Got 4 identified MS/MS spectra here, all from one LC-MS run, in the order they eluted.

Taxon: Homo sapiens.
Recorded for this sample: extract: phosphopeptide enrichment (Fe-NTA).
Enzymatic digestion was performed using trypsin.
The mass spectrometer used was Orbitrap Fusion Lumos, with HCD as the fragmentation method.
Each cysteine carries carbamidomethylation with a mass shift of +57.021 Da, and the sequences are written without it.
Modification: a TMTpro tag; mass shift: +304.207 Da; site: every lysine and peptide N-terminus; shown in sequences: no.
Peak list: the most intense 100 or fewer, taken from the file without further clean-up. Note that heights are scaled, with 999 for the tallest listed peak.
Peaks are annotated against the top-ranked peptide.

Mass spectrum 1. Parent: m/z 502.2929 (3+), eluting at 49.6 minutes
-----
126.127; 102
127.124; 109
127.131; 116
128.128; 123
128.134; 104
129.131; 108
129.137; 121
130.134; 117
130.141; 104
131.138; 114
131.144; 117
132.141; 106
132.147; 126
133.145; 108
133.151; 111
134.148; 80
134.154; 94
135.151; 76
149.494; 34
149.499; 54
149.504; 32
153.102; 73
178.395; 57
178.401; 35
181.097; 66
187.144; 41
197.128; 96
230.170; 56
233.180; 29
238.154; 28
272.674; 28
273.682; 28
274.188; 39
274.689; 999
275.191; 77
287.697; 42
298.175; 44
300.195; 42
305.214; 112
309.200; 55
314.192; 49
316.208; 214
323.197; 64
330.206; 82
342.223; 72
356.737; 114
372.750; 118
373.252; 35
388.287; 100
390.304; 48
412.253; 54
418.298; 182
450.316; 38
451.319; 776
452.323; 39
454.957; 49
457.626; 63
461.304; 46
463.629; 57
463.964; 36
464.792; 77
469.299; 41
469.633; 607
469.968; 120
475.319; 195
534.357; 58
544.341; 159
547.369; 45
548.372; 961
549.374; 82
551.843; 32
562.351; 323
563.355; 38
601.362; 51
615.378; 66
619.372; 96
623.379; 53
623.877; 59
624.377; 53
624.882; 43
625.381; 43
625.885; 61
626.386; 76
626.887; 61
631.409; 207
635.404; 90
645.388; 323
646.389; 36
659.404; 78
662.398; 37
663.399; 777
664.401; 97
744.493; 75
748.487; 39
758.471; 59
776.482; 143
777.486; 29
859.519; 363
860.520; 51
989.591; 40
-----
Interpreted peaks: reporter = 126.127, reporter = 127.124, reporter = 127.131, reporter = 128.128, reporter = 128.134, reporter = 129.131, reporter = 129.137, reporter = 130.134, reporter = 130.141, reporter = 131.138, reporter = 131.144, reporter = 132.141, reporter = 132.147, reporter = 133.145, reporter = 133.151, reporter = 134.148, reporter = 134.154, reporter = 135.151, y(2)^2 = 274.689, y(2)^2 13C = 275.191, cleaved tag = 305.214, y(3)-H3PO4^2 = 316.208, y(4)-H3PO4^2 = 372.750, y(4)-H3PO4^2 13C = 373.252, a(1) = 390.304, b(1) = 418.298, y(1) = 451.319, y(1) 13C = 452.323, precursor-H3PO4^3 = 469.633, precursor-H3PO4^3 13C = 469.968, b(2) = 475.319, a(3) = 534.357, b(3)-H2O = 544.341, y(2) = 548.372, y(2) 13C = 549.374, b(3) = 562.351, b(3) 13C = 563.355, y(3)-H3PO4 = 631.409, a(4) = 635.404, b(4)-H2O = 645.388, b(4)-H2O 13C = 646.389, b(4) = 663.399, b(4) 13C = 664.401, y(4)-H3PO4 = 744.493, a(5) = 748.487, b(5)-H2O = 758.471, b(5) = 776.482, b(5) 13C = 777.486, b(6)-H3PO4 = 859.519, b(6)-H3PO4 13C = 860.520, y(7)-H3PO4 = 989.591
Suggested sequence: LGSTLT[+79.9663]PK [99%]
Intensity explained: 78%
Cleavages seen: 7 of 7
Source protein: Transforming acidic coiled-coil-containing protein 1 (TACC1, O75410)
Order not fixed by the main ion series: none

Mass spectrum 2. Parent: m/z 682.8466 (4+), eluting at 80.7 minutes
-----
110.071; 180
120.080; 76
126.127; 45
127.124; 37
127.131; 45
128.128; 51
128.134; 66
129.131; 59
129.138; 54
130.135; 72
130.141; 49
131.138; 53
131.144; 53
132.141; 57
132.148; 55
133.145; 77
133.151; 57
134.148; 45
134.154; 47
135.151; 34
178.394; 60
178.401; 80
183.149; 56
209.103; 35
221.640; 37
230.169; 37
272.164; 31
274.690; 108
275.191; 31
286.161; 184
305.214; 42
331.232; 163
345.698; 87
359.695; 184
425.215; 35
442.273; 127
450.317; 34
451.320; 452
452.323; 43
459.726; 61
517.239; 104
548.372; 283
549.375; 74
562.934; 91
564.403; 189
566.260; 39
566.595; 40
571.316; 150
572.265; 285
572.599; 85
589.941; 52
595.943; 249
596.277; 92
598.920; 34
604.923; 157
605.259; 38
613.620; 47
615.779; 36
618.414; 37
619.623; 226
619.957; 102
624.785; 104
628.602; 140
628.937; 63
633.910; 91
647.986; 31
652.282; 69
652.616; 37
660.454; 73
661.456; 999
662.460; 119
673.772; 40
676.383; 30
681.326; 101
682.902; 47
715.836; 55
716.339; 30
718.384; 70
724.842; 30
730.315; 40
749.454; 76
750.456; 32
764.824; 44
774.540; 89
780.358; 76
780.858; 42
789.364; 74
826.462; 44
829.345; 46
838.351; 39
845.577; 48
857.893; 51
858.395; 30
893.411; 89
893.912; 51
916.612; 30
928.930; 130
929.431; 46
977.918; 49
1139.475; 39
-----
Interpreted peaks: imm(H) = 110.071, imm(F) = 120.080, reporter = 126.127, reporter = 127.124, reporter = 127.131, reporter = 128.128, reporter = 128.134, reporter = 129.131, reporter = 129.138, reporter = 130.135, reporter = 130.141, reporter = 131.138, reporter = 131.144, reporter = 132.141, reporter = 132.148, reporter = 133.145, reporter = 133.151, reporter = 134.148, reporter = 134.154, reporter = 135.151, internal HA = 209.103, b(1)^2 = 221.640, b(2)^2 = 286.161, cleaved tag = 305.214, y(3)^2 = 331.232, b(3)^2 = 359.695, b(4)^2 = 425.215, b(1) = 442.273, y(1) = 451.320, y(1) 13C = 452.323, b(5)-H3PO4^2 = 459.726, b(6)-H3PO4^2 = 517.239, y(2) = 564.403, b(2) = 571.316, b(12)^3 = 604.923, b(12)^3 13C = 605.259, b(8)-H3PO4^2 = 624.785, b(13)^3 = 628.602, b(13)^3 13C = 628.937, b(14)^3 = 652.282, b(14)^3 13C = 652.616, y(3) = 661.456, y(3) 13C = 662.460, b(8)^2 = 673.772, b(3) = 718.384, b(10)-H3PO4^2 = 724.842, b(9)^2 = 730.315, b(10)-H2O^2 = 764.824, y(4) = 774.540, b(11)-H3PO4^2 = 789.364, b(11)-H2O^2 = 829.345, b(11)^2 = 838.351, y(5) = 845.577, b(12)-H3PO4^2 = 857.893, b(12)-H3PO4^2 13C = 858.395, b(13)-H3PO4^2 = 893.411, b(13)-H3PO4^2 13C = 893.912, y(6) = 916.612, b(14)-H3PO4^2 = 928.930, b(14)-H3PO4^2 13C = 929.431, b(14)^2 = 977.918
Suggested sequence: HEFMS[+79.9663]DTNLSEHAAIPLK [99%]
Intensity explained: 65%
Cleavages seen: 13 of 17
Source protein: Dedicator of cytokinesis protein 2 (DOCK2, Q92608)
Order not fixed by the main ion series: S5-N8, S10-E11

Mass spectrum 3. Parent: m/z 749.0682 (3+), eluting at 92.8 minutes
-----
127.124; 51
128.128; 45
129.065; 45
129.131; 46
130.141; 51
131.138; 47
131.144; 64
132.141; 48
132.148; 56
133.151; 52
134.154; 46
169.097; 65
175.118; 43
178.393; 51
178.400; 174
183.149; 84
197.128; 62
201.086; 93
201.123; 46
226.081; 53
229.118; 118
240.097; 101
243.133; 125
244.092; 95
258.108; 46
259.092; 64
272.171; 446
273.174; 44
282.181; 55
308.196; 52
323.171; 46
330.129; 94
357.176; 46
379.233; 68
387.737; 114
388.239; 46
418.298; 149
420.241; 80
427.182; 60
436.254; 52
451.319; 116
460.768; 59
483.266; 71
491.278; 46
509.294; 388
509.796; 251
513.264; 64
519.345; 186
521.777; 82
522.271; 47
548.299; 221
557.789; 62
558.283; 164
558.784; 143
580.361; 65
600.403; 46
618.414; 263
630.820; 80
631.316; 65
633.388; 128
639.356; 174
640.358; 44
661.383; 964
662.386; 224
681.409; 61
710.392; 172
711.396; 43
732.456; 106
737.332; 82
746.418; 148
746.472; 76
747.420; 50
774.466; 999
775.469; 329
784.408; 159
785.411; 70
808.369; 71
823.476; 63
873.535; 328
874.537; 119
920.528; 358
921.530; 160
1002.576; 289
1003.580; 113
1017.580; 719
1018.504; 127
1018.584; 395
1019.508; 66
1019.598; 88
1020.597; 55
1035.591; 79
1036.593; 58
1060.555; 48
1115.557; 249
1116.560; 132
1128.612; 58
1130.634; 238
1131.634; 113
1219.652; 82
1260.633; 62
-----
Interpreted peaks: reporter = 127.124, reporter = 128.128, internal AG = 129.065, reporter = 129.131, reporter = 130.141, reporter = 131.138, reporter = 131.144, reporter = 132.141, reporter = 132.148, reporter = 133.151, reporter = 134.154, y(1) = 175.118, internal VE-CO = 201.123, internal VE = 229.118, internal EQ-H2O = 240.097, internal EQ = 258.108, y(2) = 272.171, y(2) 13C = 273.174, internal PLA = 282.181, internal PPL = 308.196, internal QPP = 323.171, internal VEQ = 357.176, internal PPLA = 379.233, b(1) = 420.241, internal QPPL = 436.254, y(10)-H3PO4^2 = 460.768, y(5)-H3PO4 = 483.266, b(2) = 491.278, y(11)-H3PO4^2 = 509.294, y(11)-H3PO4^2 13C = 509.796, b(3) = 548.299, y(11)^2 = 558.283, y(11)^2 13C = 558.784, a(4) = 633.388, y(7)-H3PO4 = 639.356, y(7)-H3PO4 13C = 640.358, b(4) = 661.383, b(4) 13C = 662.386, y(8)-H3PO4 = 710.392, y(8)-H3PO4 13C = 711.396, y(7) = 737.332, a(5) = 746.472, b(5) = 774.466, b(5) 13C = 775.469, y(8) = 808.369, y(9)-H3PO4 = 823.476, b(6) = 873.535, b(6) 13C = 874.537, y(10)-H3PO4 = 920.528, y(10)-H3PO4 13C = 921.530, b(7) = 1002.576, b(7) 13C = 1003.580, y(11)-H3PO4 = 1017.580, y(10) = 1018.504, y(11)-H3PO4 13C = 1018.584, y(10) 13C = 1019.508, y(11) = 1115.557, y(11) 13C = 1116.560, b(8) = 1130.634, b(8) 13C = 1131.634
Suggested sequence: DAGLLVEQPPLAGVAAS[+79.9663]PR [99%]
Intensity explained: 74%
Cleavages seen: 13 of 18
Source protein: Nuclear factor of activated T-cells, cytoplasmic 2 (NFATC2, Q13469)
Order not fixed by the main ion series: P10-L11, G13-S17

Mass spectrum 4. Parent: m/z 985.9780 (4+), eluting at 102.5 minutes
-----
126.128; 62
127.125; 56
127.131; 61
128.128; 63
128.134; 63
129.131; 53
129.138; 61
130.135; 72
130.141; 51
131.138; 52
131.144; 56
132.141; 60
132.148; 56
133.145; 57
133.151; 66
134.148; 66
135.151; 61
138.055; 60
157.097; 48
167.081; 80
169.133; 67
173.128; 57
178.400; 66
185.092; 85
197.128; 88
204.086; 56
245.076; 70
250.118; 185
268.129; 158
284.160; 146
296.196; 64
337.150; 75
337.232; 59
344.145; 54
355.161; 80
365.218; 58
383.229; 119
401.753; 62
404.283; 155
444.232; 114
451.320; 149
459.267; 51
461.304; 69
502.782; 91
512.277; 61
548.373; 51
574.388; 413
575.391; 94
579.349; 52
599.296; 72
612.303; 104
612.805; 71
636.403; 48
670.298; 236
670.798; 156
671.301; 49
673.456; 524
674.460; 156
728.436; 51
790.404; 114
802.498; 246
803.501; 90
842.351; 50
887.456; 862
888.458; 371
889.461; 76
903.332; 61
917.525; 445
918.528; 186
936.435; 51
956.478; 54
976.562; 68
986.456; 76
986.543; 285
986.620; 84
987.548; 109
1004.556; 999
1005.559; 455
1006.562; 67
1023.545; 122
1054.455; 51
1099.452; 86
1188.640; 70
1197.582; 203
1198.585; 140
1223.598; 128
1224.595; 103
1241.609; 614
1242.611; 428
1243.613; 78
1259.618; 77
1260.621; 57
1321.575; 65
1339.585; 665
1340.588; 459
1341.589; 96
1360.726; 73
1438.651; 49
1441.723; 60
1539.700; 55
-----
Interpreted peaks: reporter = 126.128, reporter = 127.125, reporter = 127.131, reporter = 128.128, reporter = 128.134, reporter = 129.131, reporter = 129.138, reporter = 130.135, reporter = 130.141, reporter = 131.138, reporter = 131.144, reporter = 132.141, reporter = 132.148, reporter = 133.145, reporter = 133.151, reporter = 134.148, reporter = 135.151, internal SP-CO = 157.097, internal SP-H2O = 167.081, internal PV-CO = 169.133, internal SP = 185.092, internal PV = 197.128, internal ED = 245.076, internal SPV = 284.160, internal PVV = 296.196, internal VED = 344.145, internal SPVV = 383.229, b(1) = 404.283, y(9)^2 = 444.232, b(2) = 461.304, b(3) = 574.388, b(3) 13C = 575.391, y(13)^2 = 670.298, y(13)^2 13C = 670.798, y(13)^2 13C2 = 671.301, b(4) = 673.456, b(4) 13C = 674.460, y(8) = 790.404, b(5) = 802.498, b(5) 13C = 803.501, y(9) = 887.456, y(9) 13C = 888.458, y(9) 13C2 = 889.461, b(6) = 917.525, b(6) 13C = 918.528, y(10)-H3PO4 = 956.478, a(7) = 976.562, b(7) = 1004.556, b(7) 13C = 1005.559, b(7) 13C2 = 1006.562, y(10) = 1054.455, b(9) = 1188.640, y(13)-H3PO4 = 1241.609, y(13)-H3PO4 13C = 1242.611, y(13)-H3PO4 13C2 = 1243.613, y(13)-H2O = 1321.575, y(13) = 1339.585, y(13) 13C = 1340.588, y(13) 13C2 = 1341.589, b(11) = 1360.726, y(14) = 1438.651, y(15)-H3PO4 = 1441.723, y(15) = 1539.700
Suggested sequence: VGLVEDSPSTAGDGDDSPVVSLTVPSTS[+79.9663]PPSSSGLSR [99%]
Intensity explained: 76%
Cleavages seen: 15 of 36
Source protein: Phosphofurin acidic cluster sorting protein 1 (PACS1, Q6VY07)
Order not fixed by the main ion series: P8-S9, T10-A11, G12-L22, P25-T27, P30-R37